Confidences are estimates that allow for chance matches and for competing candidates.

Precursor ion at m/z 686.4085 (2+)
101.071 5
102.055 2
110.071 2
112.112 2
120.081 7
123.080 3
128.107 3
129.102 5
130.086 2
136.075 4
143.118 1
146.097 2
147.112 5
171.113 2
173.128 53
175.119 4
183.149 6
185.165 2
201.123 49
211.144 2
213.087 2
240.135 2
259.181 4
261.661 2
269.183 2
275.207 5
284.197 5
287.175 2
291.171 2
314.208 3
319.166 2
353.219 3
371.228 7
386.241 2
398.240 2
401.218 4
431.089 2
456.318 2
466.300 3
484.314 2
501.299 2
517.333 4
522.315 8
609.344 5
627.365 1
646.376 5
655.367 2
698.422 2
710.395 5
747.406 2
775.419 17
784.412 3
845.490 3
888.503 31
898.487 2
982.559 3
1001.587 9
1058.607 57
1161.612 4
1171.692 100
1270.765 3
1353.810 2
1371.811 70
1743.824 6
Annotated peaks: 147.112 (y1), 275.207 (y2), 517.333 (y4), 646.376 (y5), 775.419 (y6), 888.503 (y7), 1001.587 (y8), 501.299 (y8++), 1058.607 (y9), 1171.692 (y10), 1270.765 (y11), 201.123 (b2), 314.208 (b3), 371.228 (b4), 484.314 (b5), 129.102 (y1-H2O), 130.086 (y1-NH3), 386.241 (y3-H2O), 627.365 (y11-NH3++), 353.219 (b4-H2O), 466.300 (b5-H2O), 173.128 (a2), 456.318 (a5), 1371.811 (precursor), 143.118 (internal-LG-CO), 171.113 (internal-LG), 284.197 (internal-LGL), 102.055 (immonium E)
What it could be:
1. TVLGLIEELEKK [99%]
Chemical formula: C62H110N14O20; Monoisotopic mass: 1370.8021 Da; Matched intensity: 80%; Bond coverage: 10 of 11; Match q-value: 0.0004; Observed mass: 1370.802 Da; Order not fixed by the main ion series: L9-E10

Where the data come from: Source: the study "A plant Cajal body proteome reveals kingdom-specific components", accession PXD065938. The sample was prepared from Nicotiana benthamiana. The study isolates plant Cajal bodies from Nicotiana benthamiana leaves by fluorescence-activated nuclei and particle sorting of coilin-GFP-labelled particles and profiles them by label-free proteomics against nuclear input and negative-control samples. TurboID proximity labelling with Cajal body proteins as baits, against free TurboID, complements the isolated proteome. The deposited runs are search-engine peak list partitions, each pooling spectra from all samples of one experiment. Experimental condition: material: leaf nuclear fractions and isolated Cajal bodies; extract: fluorescence-activated sorted nuclei and particles, crosslink reversed; method: label-free, Orbitrap Exploris 480, top20 HCD; pooled peak list. Cleaved with trypsin. Peaks come from MaxQuant's processed lists, in which most multiply charged fragments are given as 1+.